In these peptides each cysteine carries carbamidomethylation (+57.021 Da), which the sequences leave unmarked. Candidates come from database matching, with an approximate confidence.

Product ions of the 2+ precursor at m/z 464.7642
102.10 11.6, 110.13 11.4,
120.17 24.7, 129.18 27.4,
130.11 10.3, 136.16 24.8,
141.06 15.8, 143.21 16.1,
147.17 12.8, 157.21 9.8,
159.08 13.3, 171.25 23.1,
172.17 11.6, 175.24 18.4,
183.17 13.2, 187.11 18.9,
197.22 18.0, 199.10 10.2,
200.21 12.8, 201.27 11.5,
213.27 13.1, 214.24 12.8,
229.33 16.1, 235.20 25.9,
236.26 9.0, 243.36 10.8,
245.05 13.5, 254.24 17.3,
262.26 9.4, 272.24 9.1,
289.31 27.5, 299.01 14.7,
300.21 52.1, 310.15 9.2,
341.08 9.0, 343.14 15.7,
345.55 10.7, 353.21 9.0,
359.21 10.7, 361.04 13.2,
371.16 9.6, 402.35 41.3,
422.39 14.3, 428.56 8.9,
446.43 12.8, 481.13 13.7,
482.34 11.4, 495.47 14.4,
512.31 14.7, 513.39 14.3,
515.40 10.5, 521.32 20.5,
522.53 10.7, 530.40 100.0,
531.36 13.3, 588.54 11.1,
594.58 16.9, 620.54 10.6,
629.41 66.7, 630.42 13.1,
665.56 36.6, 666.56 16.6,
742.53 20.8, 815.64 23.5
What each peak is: 175.24 y1 +R, 289.31 y3 +GG, 402.35 y4 +L, 530.40 y5 +Q, 629.41 y6 +V, 742.53 y7 +L, 187.11 b2 +AD, 300.21 b3 +L, 157.21 y1-H2O, 159.08 a2, 272.24 a3 or y3-NH3, 531.36 y5+i, 630.42 y6+i
Sequences that fit:
1. ADLVQLGGR, 99%
Mods: none
Precursor mass error: +0.1 ppm
Share of listed intensity explained: 35%
Bond coverage: 6 of 8
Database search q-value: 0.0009
Organism: Deinococcus radiodurans
Measured neutral mass: 927.514 Da
Order taken from the database: A1-D2

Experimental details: Protease: trypsin. Dissociation method: HCD. The fragment scans are low resolution (about ±0.5 m/z).